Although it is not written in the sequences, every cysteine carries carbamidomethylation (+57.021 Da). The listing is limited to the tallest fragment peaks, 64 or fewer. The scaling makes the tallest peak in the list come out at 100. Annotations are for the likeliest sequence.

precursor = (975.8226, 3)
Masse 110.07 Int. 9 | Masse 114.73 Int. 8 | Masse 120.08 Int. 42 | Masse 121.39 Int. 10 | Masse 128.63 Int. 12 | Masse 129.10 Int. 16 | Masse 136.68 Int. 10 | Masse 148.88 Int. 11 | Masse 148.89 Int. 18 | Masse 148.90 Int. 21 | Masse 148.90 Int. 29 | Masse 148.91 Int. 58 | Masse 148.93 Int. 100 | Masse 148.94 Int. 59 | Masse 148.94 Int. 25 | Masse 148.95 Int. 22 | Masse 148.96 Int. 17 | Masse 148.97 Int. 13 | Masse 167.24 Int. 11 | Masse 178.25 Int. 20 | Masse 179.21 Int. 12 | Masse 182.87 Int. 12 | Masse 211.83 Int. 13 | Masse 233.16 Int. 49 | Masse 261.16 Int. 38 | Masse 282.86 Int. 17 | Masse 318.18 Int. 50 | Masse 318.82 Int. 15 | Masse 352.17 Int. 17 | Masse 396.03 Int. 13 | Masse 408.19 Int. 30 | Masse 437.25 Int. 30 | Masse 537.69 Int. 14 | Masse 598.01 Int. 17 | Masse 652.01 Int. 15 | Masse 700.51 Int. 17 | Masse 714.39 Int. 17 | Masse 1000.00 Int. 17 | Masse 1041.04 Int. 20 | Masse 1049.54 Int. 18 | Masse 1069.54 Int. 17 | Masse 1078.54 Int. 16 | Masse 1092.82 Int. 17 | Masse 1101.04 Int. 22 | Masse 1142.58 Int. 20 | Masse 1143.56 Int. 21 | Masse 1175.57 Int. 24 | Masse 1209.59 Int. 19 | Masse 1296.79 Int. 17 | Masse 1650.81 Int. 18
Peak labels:
* 408.19 = y(3) +M[+15.9949]NK
* 1078.54 = y(9)
* 1101.04 = y(20)²⁺
* 261.16 = b(2) +LF
* 318.18 = b(3) +G
* 129.10 = y(1)-H2O
* 233.16 = a(2)
* 352.17 = internal FGF
* 110.07 = Imm-H
* 120.08 = Imm-F
Sequence: LFGFLM[+15.9949]GPGGLVDHNYIEITDVLM[+15.9949]NK (prob. 60%)

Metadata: In terms of species, the sample is from Prevotella intermedia ATCC 25611 = DSM 20706. The sample: strain: ATCC 25611. Proteolysis was carried out with trypsin. The measurements were made on Orbitrap Fusion Lumos.